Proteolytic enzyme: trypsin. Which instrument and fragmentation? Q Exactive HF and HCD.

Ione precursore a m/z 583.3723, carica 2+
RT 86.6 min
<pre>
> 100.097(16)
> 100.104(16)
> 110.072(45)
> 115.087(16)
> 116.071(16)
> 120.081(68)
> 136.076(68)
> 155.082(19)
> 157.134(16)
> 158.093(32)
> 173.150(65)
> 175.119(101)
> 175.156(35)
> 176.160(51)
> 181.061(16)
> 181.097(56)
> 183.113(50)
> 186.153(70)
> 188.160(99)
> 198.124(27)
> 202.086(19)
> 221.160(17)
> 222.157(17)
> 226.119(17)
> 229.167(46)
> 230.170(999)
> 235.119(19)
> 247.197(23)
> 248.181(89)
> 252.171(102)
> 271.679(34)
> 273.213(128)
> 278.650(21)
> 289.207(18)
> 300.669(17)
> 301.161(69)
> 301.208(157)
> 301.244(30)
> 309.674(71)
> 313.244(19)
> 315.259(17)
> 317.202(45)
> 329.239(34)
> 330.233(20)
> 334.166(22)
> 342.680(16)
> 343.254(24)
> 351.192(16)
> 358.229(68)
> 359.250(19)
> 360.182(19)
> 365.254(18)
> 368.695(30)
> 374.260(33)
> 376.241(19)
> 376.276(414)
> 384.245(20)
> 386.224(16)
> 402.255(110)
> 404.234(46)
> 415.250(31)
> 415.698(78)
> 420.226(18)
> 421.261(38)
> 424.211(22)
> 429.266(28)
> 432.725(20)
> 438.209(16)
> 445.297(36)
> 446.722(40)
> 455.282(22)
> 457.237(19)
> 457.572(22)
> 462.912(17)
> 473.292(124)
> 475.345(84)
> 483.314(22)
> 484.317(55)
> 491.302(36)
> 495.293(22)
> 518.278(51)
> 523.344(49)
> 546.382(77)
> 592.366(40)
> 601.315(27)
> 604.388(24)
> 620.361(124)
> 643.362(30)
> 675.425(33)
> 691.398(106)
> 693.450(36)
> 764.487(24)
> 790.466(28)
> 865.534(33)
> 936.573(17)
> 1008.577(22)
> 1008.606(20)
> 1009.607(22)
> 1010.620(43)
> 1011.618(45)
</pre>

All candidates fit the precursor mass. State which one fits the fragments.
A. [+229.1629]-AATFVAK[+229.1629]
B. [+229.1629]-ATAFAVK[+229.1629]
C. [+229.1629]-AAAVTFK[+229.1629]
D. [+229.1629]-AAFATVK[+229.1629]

B = [+229.1629]-ATAFAVK[+229.1629].

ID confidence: 0.99
Matched peaks: 120.081 [imm(F)]; 230.170 [tag ion]; 273.213 [a(1)]; 301.208 [b(1)]; 359.250 [y(1)-NH3]; 374.260 [a(2)]; 376.276 [y(1)]; 384.245 [b(2)-H2O]; 402.255 [b(2)]; 445.297 [a(3)]; 455.282 [b(3)-H2O]; 473.292 [b(3)]; 475.345 [y(2)]; 546.382 [y(3)]; 592.366 [a(4)]; 620.361 [b(4)]; 691.398 [b(5)]; 693.450 [y(4)]; 764.487 [y(5)]; 790.466 [b(6)]; 865.534 [y(6)]